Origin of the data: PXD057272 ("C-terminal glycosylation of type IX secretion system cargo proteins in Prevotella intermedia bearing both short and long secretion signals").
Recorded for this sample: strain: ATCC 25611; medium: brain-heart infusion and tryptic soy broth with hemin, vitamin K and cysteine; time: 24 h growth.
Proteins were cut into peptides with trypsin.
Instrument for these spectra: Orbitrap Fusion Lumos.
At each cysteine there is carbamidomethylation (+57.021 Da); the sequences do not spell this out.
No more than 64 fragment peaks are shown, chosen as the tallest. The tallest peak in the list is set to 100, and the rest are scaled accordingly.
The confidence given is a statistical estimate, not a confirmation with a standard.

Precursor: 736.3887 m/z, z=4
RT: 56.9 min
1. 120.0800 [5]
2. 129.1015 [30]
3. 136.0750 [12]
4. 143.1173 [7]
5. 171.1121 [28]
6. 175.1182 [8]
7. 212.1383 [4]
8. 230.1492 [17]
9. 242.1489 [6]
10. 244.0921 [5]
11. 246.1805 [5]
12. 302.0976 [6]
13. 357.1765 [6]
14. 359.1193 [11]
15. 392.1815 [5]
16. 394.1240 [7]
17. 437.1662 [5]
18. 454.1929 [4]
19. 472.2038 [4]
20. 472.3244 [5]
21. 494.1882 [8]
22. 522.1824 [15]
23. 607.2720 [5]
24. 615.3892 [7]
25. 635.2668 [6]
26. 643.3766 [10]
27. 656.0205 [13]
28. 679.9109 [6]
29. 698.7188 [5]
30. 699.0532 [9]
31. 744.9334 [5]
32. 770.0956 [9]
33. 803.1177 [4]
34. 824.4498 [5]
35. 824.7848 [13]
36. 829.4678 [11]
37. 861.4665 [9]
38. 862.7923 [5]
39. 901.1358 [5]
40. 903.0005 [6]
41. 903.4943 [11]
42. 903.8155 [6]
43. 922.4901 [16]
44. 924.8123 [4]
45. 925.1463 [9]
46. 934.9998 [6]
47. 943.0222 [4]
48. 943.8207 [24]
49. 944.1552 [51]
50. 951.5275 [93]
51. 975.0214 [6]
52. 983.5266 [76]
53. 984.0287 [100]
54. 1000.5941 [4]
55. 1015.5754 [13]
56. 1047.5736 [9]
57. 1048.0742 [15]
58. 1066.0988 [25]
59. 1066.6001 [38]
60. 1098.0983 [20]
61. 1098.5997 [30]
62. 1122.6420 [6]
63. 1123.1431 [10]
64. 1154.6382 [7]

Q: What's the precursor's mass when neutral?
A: 2941.526 Da, the result of (m/z minus 1.00728) times 4.

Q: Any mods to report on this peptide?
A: The answer is yes: oxidation on M13.

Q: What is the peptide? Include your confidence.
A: IGADDYITKPFSM[+15.9949]EELVFRIEAILR
How sure: near certain, 99%

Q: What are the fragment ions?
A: 175.1182 y1; 472.3244 y4; 615.3892 y10^2+; 679.9109 y11^2+; 861.4665 y14^2+; 934.9998 y15^2+; 983.5266 y16^2+; 656.0205 y16^3+; 1047.5736 y17^2+; 698.7188 y17^3+; 1098.0983 y18^2+; 1154.6382 y19^2+; 770.0956 y19^3+; 824.4498 y20^3+; 862.7923 y21^3+; 901.1358 y22^3+; 924.8123 y23^3+; 943.8207 y24^3+; 171.1121 b2; 242.1489 b3; 357.1765 b4; 472.2038 b5; 635.2668 b6; 1000.5941 y8-17; 829.4678 y14-64^2+; 903.0005 y15-64^2+; 951.5275 y16-64^2+; 975.0214 y16-17^2+; 1015.5754 y17-64^2+; 1066.0988 y18-64^2+; 1122.6420 y19-64^2+; 454.1929 b5-18; 143.1173 a2; 607.2720 a6; 244.0921 int GAD; 302.0976 int ADD; 359.1193 int GADD; 392.1815 int DYI; 394.1240 int DDY; 120.0800 Imm-F; 136.0750 Imm-Y; 699.0532 y17^3+ 13C; 824.7848 y20^3+ 13C; 903.4943 y15-64^2+ 13C; 925.1463 y23^3+ 13C; 944.1552 y24^3+ 13C; 984.0287 y16^2+ 13C; 1048.0742 y17^2+ 13C; 1066.6001 y18-64^2+ 13C; 1098.5997 y18^2+ 13C; 1123.1431 y19-64^2+ 13C

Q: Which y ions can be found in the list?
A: y1, y4, y10, y11, y14, y15, y16, y17, y18, y19, y20, y21, y22, y23 and y24.

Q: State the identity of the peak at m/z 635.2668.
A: The signal at m/z 635.2668 is annotated b6: the first 6 residues (IGADDY), charge 1+.